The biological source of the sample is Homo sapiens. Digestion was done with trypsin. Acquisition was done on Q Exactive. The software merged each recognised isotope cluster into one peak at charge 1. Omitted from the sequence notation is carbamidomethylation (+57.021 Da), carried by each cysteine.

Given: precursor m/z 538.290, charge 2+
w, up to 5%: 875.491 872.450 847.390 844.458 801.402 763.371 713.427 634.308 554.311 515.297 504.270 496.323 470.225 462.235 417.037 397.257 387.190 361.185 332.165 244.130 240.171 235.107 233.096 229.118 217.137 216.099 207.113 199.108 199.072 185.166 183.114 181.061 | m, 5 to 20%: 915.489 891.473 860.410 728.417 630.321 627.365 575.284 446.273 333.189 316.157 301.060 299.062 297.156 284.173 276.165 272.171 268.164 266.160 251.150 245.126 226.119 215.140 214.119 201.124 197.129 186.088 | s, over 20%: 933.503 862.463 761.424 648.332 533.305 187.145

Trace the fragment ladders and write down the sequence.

The precursor sits at m/z 538.290 with charge 2+, so the neutral mass is 1074.565 Da.

y ions: C-terminus first, starting mass water plus a proton (19.018):
y? 333.189: +314.171 = a gap that could be K + W
y? 446.273: +113.084 = L/I
y? 533.305: +87.032 = S
y? 648.332: +115.027 = D
y? 761.424: +113.092 = L/I
y? 862.463: +101.039 = T
y? 933.503: +71.040 = A
The last y ion falls 142.07 short of MH+, which corresponds to a mass that would fit A + A

What the steps support is [142.07 Da]ATLDSL[314.171 Da]; they leave the rest open. Each L may be isoleucine.

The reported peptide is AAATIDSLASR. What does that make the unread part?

142.07: AA, 142.074 by calculation
314.171: ASR, 314.170 by calculation
Peptide mass: 1074.567 Da (calculated).

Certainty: firm
Explained peaks: 333.189 -> y3 | 446.273 -> y4 | 533.305 -> y5 | 648.332 -> y6 | 761.424 -> y7 | 862.463 -> y8 | 933.503 -> y9 | 214.119 -> b3 | 245.126 -> y2-17 | 515.297 -> y5-18 | 844.458 -> y8-18 | 915.489 -> y9-18 | 297.156 -> b4-18 | 183.114 -> int(SL-18) | 187.145 -> int(TI-28) | 197.129 -> int(TI-18) | 201.124 -> int(SL) | 215.140 -> int(TI) | 226.119 -> int(AAT-18) | 229.118 -> int(ID) | 244.130 -> int(AAT) | 387.190 -> int(DSLA)